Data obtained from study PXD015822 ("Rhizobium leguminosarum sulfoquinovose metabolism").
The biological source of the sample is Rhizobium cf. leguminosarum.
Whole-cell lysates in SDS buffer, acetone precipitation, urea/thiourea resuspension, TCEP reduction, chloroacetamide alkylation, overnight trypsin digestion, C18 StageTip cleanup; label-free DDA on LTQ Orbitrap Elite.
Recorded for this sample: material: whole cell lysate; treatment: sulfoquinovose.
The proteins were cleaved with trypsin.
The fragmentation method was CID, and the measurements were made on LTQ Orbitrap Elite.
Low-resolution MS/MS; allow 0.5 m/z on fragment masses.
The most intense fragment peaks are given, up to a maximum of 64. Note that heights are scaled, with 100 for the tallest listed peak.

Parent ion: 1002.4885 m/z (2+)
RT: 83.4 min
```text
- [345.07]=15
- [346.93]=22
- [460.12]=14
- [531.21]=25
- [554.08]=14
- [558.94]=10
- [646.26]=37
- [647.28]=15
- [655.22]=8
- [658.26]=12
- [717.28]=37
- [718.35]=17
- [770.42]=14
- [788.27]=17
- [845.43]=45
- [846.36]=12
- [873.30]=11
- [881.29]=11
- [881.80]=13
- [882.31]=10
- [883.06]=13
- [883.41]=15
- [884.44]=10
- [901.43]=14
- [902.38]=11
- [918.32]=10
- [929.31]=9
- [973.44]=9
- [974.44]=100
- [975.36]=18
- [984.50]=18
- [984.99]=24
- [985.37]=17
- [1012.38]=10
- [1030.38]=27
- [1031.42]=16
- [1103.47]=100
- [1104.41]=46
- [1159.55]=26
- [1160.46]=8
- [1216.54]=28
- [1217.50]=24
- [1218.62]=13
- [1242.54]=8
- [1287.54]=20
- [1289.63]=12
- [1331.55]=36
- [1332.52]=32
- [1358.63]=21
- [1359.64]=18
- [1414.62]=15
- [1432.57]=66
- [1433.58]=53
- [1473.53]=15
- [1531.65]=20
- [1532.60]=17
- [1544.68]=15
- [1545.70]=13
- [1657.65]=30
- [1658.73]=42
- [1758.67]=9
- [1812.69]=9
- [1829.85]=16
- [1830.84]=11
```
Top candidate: LETEVTDLEEQADALTAR, 0.99
Modifications: none | Precursor error: -3.5 ppm | Explained intensity: 79% | Backbone bonds with an ion: 15 of 17 | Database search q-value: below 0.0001 | Residues the ladder does not order: L1-E2, T3-E4
What each peak is:
974.44,y_9
1103.47,y_10
1432.57,y_13
1433.58,y_13 M+1
1104.41,y_10 M+1
845.43,y_8
717.28,y_7
646.26,y_6
1331.55,y_12
1332.52,y_12 M+1
1657.65,b_15
1216.54,y_11
1030.38,b_9
1159.55,b_10
531.21,y_5
1217.50,y_11 M+1
1358.63,b_12
1531.65,y_14
1287.54,b_11
975.36,y_9 M+1
1359.64,b_12 M+1
788.27,b_7
718.35,y_7 M+1
1532.60,y_14 M+1
1829.85,b_17
1031.42,b_9 M+1
1473.53,b_13
883.41,b_8-H2O
1544.68,b_14
1414.62,y_13-H2O
647.28,y_6 M+1
460.12,y_4
901.43,b_8
1545.70,b_14 M+1
881.80,y_16++
846.36,y_8 M+1
873.30,a_8
1830.84,b_17 M+1
884.44,b_8-H2O M+1
1012.38,b_9-H2O
1758.67,b_16
1812.69,b_17-NH3
1160.46,b_10 M+1
655.22,b_6-H2O